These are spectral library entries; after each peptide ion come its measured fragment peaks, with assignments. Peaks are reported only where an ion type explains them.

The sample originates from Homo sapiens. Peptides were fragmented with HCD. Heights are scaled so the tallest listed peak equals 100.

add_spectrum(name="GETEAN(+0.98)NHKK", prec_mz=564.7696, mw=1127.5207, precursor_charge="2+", mz_array=[110.072, 129.103, 130.087, 147.113, 159.077, 187.072, 270.109, 275.209, 288.119, 399.153, 412.267, 462.733, 471.737, 526.316, 641.339, 712.376, 841.418, 942.468], intensity_array=[23, 69, 17, 64, 74, 88, 16, 17, 14, 12, 47, 22, 47, 15, 43, 100, 38, 55], assignment=["imm. H", "y1-H2O+", "y1-NH3+", "y1+", "a2+", "b2+", "b3-H2O+", "y2+", "b3+", "b4-H2O+", "y3+", "y8-H2O++", "y8++", "y4+", "y5+", "y6+", "y7+", "y8+"])
Match probability: 0.85
Close rivals: GETEANN(+0.98)HKK, 0.15

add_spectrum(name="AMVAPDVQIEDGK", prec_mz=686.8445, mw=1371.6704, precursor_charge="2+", mz_array=[129.103, 143.118, 171.113, 175.091, 203.086, 204.135, 213.088, 231.117, 242.151, 302.154, 312.157, 319.161, 345.196, 373.192, 430.195, 440.213, 448.206, 500.753, 536.271, 553.301, 561.290, 671.344, 682.341, 689.348, 788.418, 903.438, 983.472, 1000.498, 1053.524, 1071.534, 1170.603], intensity_array=[6, 2, 5, 30, 63, 7, 7, 2, 5, 61, 4, 4, 5, 11, 2, 8, 6, 38, 9, 5, 10, 2, 4, 7, 14, 9, 2, 100, 1, 31, 13], assignment=["y1-H2O+", "internal-VA-CO", "internal-VA", "a2+", "b2+", "y2+", "internal-PD", "internal-MV", "internal-QI", "b3+", "internal-PDV", "y3+", "a4+", "b4+", "y4-H2O+", "internal-PDVQ", "y4+", "y9++", "y10++", "internal-PDVQI", "y5+", "y6-H2O+", "internal-PDVQIE", "y6+", "y7+", "y8+", "y9-NH3+", "y9+", "y10-H2O+", "y10+", "y11+"])
Match probability: 0.99

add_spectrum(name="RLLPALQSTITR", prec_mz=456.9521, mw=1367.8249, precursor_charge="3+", mz_array=[157.110, 158.092, 169.099, 175.120, 187.145, 215.140, 240.669, 242.152, 259.142, 270.195, 276.168, 332.732, 344.195, 355.284, 372.229, 383.279, 389.253, 473.275, 480.336, 490.302, 523.375, 551.370, 559.322, 577.334, 636.459, 664.455, 687.383, 688.368, 705.393, 764.519, 792.511, 818.476, 889.520], intensity_array=[1, 1, 2, 10, 2, 3, 5, 3, 6, 2, 10, 1, 9, 3, 2, 24, 13, 2, 1, 15, 25, 100, 3, 59, 18, 31, 8, 17, 26, 2, 4, 3, 1], assignment=["y1-H2O+", "y1-NH3+", "internal-PA", "y1+", "internal-TI-CO", "internal-TI", "b4++", "internal-LQ", "y2-NH3+", "b2+", "y2+", "b6++", "y6-H2O++", "a3+", "y3-NH3+", "b3+", "y3+", "y4-NH3+", "b4+", "y4+", "a5+", "b5+", "y5-H2O+", "y5+", "a6+", "b6+", "y6-H2O+", "y6-NH3+", "y6+", "a7+", "b7+", "y7+", "y8+"])
Match probability: 0.99

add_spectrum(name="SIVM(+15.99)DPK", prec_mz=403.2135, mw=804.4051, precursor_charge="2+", mz_array=[129.103, 130.087, 147.114, 173.130, 201.125, 226.157, 244.167, 247.113, 263.071, 300.194, 359.195, 362.141, 442.234, 506.233, 541.303, 562.257, 605.301, 718.385], intensity_array=[7, 1, 5, 100, 17, 9, 69, 3, 5, 3, 6, 21, 2, 9, 25, 1, 65, 2], assignment=["y1-H2O+", "y1-NH3+", "y1+", "a2+", "b2+", "y2-H2O+", "y2+", "internal-VM(+15.99)", "internal-M(+15.99)D", "b3+", "y3+", "internal-VM(+15.99)D", "y4-CH4SO+", "y4+", "y5-CH4SO+", "b5+", "y5+", "y6+"])
Match probability: 0.99